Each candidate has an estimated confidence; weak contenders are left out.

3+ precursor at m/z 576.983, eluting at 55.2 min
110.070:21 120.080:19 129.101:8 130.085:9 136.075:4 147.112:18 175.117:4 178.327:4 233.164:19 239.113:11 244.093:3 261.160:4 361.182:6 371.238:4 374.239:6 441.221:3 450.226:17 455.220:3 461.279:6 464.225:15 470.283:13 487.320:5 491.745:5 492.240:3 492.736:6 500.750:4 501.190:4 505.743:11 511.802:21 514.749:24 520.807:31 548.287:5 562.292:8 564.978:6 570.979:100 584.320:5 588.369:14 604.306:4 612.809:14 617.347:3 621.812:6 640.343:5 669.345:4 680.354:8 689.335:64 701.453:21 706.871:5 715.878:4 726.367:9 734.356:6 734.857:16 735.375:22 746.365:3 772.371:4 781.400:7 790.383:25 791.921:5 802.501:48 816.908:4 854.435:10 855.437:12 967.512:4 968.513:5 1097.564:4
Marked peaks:
147.112	y1 +K
374.239	y4 +GGL
487.320	y5 +L
588.369	y6 +T
701.453	y7 +I
802.501	y8 +T
470.283	y9++ +H
520.807	y10++ +T
689.335	b6
790.383	b7 +T
464.225	b8++ +H
514.749	b9++ +T
621.812	b11++ +IT
706.871	b13++ +LG
735.375	b14++ +G
791.921	b15++ +L
129.101	y1-H2O
130.085	y1-NH3
461.279	y9-H2O++
511.802	y10-H2O++
772.371	b7-H2O
455.220	b8-H2O++
505.743	b9-H2O++
612.809	b11-H2O++
669.345	b12-H2O++
726.367	b14-H2O++
570.979	parent-H2O+++
239.113	TH internal
110.070	imm(H)
120.080	imm(F)
Best candidate: GRVNFDTHTITLGGLK - 0.99
Mods: none; Molecular formula: C76H125N23O23; Share of listed intensity explained: 73%; Bonds covered: 10 of 15; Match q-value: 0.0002; Precursor neutral mass: 1727.927 Da; Order not shown by the fragments: G1-D6

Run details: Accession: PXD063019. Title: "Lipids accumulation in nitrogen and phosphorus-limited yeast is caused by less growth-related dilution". Species listed for the study: Yarrowia lipolytica and Rhodotorula toruloides. Sample details: strain: IFO0880; material: cells; method: label-free data-dependent acquisition, Orbitrap Fusion Lumos. Digested with trypsin. Method used for fragmentation: HCD.